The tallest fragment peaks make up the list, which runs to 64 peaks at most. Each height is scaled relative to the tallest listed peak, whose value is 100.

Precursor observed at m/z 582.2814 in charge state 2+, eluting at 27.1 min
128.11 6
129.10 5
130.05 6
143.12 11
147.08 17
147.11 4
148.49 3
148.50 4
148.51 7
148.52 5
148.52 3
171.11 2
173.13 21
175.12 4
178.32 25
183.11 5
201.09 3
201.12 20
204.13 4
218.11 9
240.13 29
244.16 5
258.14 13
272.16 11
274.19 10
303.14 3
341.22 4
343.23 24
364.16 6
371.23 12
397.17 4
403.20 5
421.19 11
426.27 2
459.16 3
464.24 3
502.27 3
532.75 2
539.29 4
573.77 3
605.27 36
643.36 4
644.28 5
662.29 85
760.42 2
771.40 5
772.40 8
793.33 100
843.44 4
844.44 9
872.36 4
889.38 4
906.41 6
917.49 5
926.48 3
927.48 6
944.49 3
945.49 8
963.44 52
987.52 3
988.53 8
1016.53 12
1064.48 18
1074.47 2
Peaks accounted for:
147.11  y1
204.13  y2
364.16  y3
421.19  y4
605.27  y6
303.14  y6^2
662.29  y7
793.33  y8
397.17  y8^2
906.41  y9
963.44  y10
1064.48  y11
532.75  y11^2
201.12  b2
258.14  b3
371.23  b4
502.27  b5
129.10  y1-H2O
644.28  y7-H2O
889.38  y9-NH3
183.11  b2-H2O
240.13  b3-H2O
173.13  a2
343.23  a4
143.12  GI-CO internal
171.11  GI internal
272.16  TGI internal
403.20  TGIM internal
459.16  PSGC(+57.02)G internal
Interpretation: VTGIMGPSGC(+57.02)GK - confident, 99%
Modified residues: carbamidomethylation on C10 | Mass error: +0.7 ppm | Observed mass: 1162.548 Da | Order not shown by the fragments: P7-S8

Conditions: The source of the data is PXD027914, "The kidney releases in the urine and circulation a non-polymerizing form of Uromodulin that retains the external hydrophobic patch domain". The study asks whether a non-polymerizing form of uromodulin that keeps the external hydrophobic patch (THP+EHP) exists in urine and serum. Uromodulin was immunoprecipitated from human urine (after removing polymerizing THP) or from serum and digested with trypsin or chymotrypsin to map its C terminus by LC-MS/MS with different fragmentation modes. Sample details: organism: Homo sapiens; method: Orbitrap Fusion Lumos, trypsin digest, EThcD. Digestion of the proteins employed trypsin. Dissociation method: HCD.